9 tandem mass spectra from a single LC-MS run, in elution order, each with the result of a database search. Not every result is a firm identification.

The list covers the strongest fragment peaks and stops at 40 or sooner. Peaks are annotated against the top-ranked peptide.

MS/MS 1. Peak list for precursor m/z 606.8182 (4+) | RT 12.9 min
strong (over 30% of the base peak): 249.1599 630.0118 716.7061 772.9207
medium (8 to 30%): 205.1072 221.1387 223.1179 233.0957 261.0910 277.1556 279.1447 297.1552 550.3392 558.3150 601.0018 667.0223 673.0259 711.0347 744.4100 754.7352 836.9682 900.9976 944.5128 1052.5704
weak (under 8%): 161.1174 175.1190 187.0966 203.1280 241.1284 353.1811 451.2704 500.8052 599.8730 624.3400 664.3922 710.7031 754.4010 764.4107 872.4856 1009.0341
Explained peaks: y1 +R 175.1190; y8 2+ 451.2704; y9 2+ +V 500.8052; y10 2+ +V 550.3392; y11 2+ +V 599.8730; y12 2+ +E 664.3922; y13 2+ +C(cam) 744.4100; y14 2+ +G 772.9207; y15 2+ +K 836.9682; y15 3+ 558.3150; y16 2+ +A 872.4856; y17 2+ +G 900.9976; y17 3+ 601.0018; y18 2+ +S 944.5128; y18 3+ 630.0118; y19 2+ +E 1009.0341; y19 3+ 673.0259; y20 3+ +M 716.7061; y21 3+ +I 754.4010; b2 +YI 277.1556; y14-NH3 2+ 764.4107; a2 249.1599; internal ME-CO 233.0957; internal ME 261.0910; y21 3+ 13C 754.7352
Best match: YIMESGAKGC(cam)EVVVSGKLRGQR
Confidence: 0.99
Matched intensity: 78%

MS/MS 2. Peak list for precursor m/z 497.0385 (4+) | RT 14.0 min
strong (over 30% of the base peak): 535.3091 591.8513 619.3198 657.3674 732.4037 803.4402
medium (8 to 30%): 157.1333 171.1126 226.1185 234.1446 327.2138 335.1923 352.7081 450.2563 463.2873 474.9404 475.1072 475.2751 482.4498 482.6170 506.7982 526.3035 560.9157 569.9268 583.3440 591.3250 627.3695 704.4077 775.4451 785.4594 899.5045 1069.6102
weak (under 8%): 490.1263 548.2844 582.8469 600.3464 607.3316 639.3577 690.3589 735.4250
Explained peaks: y2 +SK 234.1446; y3 +T 335.1923; y4 +K 463.2873; y5 +H 600.3464; y6 +G 657.3674; y7 +K 785.4594; y8 +N 899.5045; y8 2+ 450.2563; y9 2+ +L 506.7982; y10 +G 1069.6102; y10 2+ 535.3091; y11 2+ +I 591.8513; y12 2+ +A 627.3695; b2 +AV 171.1126; b3 +R 327.2138; b5 +YE 619.3198; b6 +L 732.4037; b7 +A 803.4402; y6-H2O 639.3577; y10-H2O 2+ 526.3035; y11-H2O 2+ 582.8469; a5 591.3250; a6 704.4077; a7 775.4451; internal VRYE 548.2844; y11-H2O 2+ 13C 583.3440
Best match: AVRYELAIGLNKGHKTSK
Confidence: 0.99
Matched intensity: 82% | Taxon: Drosophila melanogaster

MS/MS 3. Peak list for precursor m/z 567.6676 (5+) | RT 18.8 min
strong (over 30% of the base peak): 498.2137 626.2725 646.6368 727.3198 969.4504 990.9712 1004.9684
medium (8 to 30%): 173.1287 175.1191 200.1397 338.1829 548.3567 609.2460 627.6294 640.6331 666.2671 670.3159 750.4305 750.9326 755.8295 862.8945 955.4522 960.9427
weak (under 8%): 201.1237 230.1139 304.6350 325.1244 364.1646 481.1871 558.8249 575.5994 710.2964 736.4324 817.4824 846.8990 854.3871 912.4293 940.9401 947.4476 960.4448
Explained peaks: y1 +R 175.1191; y2 +Y 338.1829; y3 +C(cam) 498.2137; y4 +Q 626.2725; y5 +T 727.3198; y5 2+ 364.1646; b12 2+ 755.8295; b14 2+ +LT 862.8945; b14 3+ 575.5994; b15 2+ +V 912.4293; b16 2+ +G 940.9401; b16 3+ 627.6294; b17 2+ +G 969.4504; b17 3+ 646.6368; b18 2+ +A 1004.9684; b18 3+ 670.3159; y3-NH3 481.1871; y4-NH3 609.2460; y5-NH3 710.2964; b14-NH3 2+ 854.3871; b17-H2O 2+ 960.4448; b17-NH3 2+ 960.9427; internal TV-CO 173.1287; internal TV 201.1237; internal TQ 230.1139
Best match: SGTHNMYREYRDLTVGGAVTQC(cam)YR
Confidence: 0.90
Matched intensity: 78% | Taxon: Drosophila melanogaster

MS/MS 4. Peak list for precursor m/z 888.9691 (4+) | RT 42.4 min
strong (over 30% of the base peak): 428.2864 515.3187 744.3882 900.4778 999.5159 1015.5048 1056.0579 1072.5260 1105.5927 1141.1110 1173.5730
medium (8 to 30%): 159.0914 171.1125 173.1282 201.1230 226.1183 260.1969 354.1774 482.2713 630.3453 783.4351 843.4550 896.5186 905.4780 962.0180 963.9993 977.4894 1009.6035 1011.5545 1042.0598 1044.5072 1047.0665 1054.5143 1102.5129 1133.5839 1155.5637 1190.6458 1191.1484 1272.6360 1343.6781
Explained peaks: y2 +LK 260.1969; y4 +PA 428.2864; y5 +S 515.3187; y6 +D 630.3453; y7 +N 744.3882; y8 +V 843.4550; y9 +G 900.4778; y10 +D 1015.5048; y11 +G 1072.5260; y12 +T 1173.5730; y13 +V 1272.6360; y14 +A 1343.6781; b7 783.4351; b8 +I 896.5186; b9 +I 1009.6035; b17 2+ 963.9993; b18 2+ +A 999.5159; b19 2+ +I 1056.0579; b20 2+ +V 1105.5927; b21 2+ +A 1141.1110; b22 2+ +V 1190.6458; y11-H2O 1054.5143; y12-H2O 1155.5637; internal VA 171.1125; internal VT-CO 173.1282; internal VT 201.1230; internal PQ 226.1183; internal PQQ 354.1774; internal PQQK 482.2713; b22 2+ 13C 1191.1484
Best match: TSPQQKLIIVEGC(cam)QRMGAIVAVTGDGVNDSPALK
Confidence: 0.99
Matched intensity: 87%

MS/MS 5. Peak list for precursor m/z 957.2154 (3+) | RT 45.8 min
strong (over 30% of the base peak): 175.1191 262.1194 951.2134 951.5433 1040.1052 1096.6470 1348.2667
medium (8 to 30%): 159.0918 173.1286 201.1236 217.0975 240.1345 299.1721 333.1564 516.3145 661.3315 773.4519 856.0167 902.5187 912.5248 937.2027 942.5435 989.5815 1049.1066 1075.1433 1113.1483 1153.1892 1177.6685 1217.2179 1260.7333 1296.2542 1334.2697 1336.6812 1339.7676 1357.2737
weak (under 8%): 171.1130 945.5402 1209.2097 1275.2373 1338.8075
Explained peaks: y1 +R 175.1191; y4 +LVE 516.3145; y6 +KE 773.4519; y14 2+ 856.0167; b2 +FN 262.1194; b3 +A 333.1564; b6 +SQL 661.3315; b18 2+ 1049.1066; b19 2+ +K 1113.1483; b20 2+ +E 1177.6685; b23 2+ +LVE 1348.2667; y7-NH3 912.5248; y11-NH3 1338.8075; y16-NH3 2+ 989.5815; y18-NH3 2+ 1096.6470; y19-NH3 2+ 1153.1892; y20-NH3 2+ 1217.2179; y21-NH3 2+ 1260.7333; y22-NH3 2+ 1296.2542; b18-H2O 2+ 1040.1052; b22-NH3 2+ 1275.2373; p-H2O 3+ 951.2134; p-NH3 3+ 951.5433; internal SL-CO 173.1286; internal SL 201.1236
Best match: FNASQLITQRQQVSLLIRKELVER
Confidence: 0.90
Matched intensity: 79% | Taxon: Drosophila melanogaster

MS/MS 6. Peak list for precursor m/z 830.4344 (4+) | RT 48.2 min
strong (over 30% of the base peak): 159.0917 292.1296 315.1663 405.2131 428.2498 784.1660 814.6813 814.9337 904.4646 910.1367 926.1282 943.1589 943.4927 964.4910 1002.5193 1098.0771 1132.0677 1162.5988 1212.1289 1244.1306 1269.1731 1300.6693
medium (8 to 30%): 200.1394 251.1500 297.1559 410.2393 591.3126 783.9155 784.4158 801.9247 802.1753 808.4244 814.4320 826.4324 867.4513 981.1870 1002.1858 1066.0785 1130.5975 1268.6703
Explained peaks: y19 2+ 1098.0771; y20 2+ +E 1162.5988; y21 2+ +Y 1244.1306; y22 2+ +I 1300.6693; y22 3+ 867.4513; y23 3+ +Q 910.1367; y24 3+ +Y 964.4910; y25 3+ +I 1002.1858; y26 4+ +K 783.9155; b3 +DAK 315.1663; b4 +I 428.2498; b5 +Y 591.3126; y2-H2O 200.1394; y19-CH4SO 2+ 1066.0785; y20-CH4SO 2+ 1130.5975; y21-CH4SO 2+ 1212.1289; y22-CH4SO 2+ 1268.6703; b3-H2O 297.1559; b4-H2O 410.2393; p-CH4SO 4+ 814.4320; internal IYQ 405.2131; y26 4+ 13C 784.1660; y26 4+ 13C2 784.4158; p-CH4SO 4+ 13C 814.6813; p-CH4SO 4+ 13C2 814.9337; y25 3+ 13C 1002.5193; y22-CH4SO 2+ 13C 1269.1731
Best match: DAKIYQIYEGTSQIQRLIISRNM(ox)YEAAK
Confidence: 0.90
Matched intensity: 69% | Taxon: Drosophila melanogaster

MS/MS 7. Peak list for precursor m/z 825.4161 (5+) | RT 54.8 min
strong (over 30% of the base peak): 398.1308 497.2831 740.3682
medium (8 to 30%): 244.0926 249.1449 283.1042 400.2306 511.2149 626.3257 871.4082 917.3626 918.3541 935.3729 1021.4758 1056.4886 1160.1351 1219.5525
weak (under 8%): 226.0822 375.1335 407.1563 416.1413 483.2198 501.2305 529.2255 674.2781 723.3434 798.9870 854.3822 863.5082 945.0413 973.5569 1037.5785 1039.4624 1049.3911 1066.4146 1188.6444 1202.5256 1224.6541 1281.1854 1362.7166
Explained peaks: y4 400.2306; y5 +P 497.2831; y5 2+ 249.1449; y6 +E 626.3257; y7 +N 740.3682; y8 +M 871.4082; y10 +GQ 1056.4886; y11 +Y 1219.5525; b4 416.1413; b5 +L 529.2255; b8 +YNE 935.3729; b9 +M 1066.4146; y7-NH3 723.3434; y8-NH3 854.3822; y10-NH3 1039.4624; y11-NH3 1202.5256; b3-H2O 283.1042; b4-H2O 398.1308; b5-H2O 511.2149; b6-H2O 674.2781; b8-H2O 917.3626; b8-NH3 918.3541; b9-NH3 1049.3911; a5 501.2305; internal NE-H2O 226.0822; internal NE 244.0926; internal NEM 375.1335; internal YNE 407.1563
Best match: EGNDLYNEMIEGGVISLKDKTSKVALVYGQMNEPPGAR
Confidence: 0.90
Matched intensity: 84%

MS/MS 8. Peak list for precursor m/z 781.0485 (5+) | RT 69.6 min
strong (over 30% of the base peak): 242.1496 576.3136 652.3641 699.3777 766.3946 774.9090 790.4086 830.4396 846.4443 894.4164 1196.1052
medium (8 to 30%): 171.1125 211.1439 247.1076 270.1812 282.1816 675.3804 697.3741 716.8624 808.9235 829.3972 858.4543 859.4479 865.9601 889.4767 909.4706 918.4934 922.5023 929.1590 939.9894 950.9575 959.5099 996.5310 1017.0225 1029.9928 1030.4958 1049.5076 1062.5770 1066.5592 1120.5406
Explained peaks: y6 699.3777; b2 +AV 171.1125; b3 +A 242.1496; b11-NH3 1062.5770
Best match: AVAVVVDPIQSVKGKVVIDAFRLINPNM(ox)LVLGQEPR
Confidence: 0.60

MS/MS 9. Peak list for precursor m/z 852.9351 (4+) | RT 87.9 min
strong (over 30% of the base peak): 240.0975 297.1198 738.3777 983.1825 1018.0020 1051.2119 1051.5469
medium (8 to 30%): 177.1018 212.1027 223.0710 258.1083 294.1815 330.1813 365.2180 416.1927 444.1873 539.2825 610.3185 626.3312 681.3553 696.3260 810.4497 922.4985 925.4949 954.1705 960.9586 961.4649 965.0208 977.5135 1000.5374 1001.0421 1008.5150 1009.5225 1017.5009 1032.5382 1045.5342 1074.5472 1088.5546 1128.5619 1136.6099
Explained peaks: y2 +FK 294.1815; y3 +A 365.2180; y5 +NF 626.3312; y7 +AL 810.4497; y10 +PTQ 1136.6099; y16 2+ 965.0208; y17 2+ +A 1000.5374; y24 3+ 954.1705; y25 3+ +S 983.1825; y27 3+ +GF 1051.2119; b2 +EQ 258.1083; b2-H2O 240.0975; b3-H2O 297.1198; b4-H2O 444.1873; b12-H2O 2+ 696.3260; b19-NH3 2+ 1128.5619; y17 2+ 13C 1001.0421; y27 3+ 13C 1051.5469
Best match: EQGFSSFWRGNLANVIRYFPTQALNFAFK
Confidence: 0.90
Matched intensity: 57%

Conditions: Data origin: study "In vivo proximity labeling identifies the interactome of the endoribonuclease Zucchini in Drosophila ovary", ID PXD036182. Species: Drosophila melanogaster. Conditions of this sample: material: ovary; genotype: transgenic Zucchini-TurboID; treatment: bait: Zucchini-TurboID; extract: streptavidin-enriched biotinylated peptides. Proteolysis: trypsin. Fragmentation was carried out by HCD, with Orbitrap Eclipse as the instrument.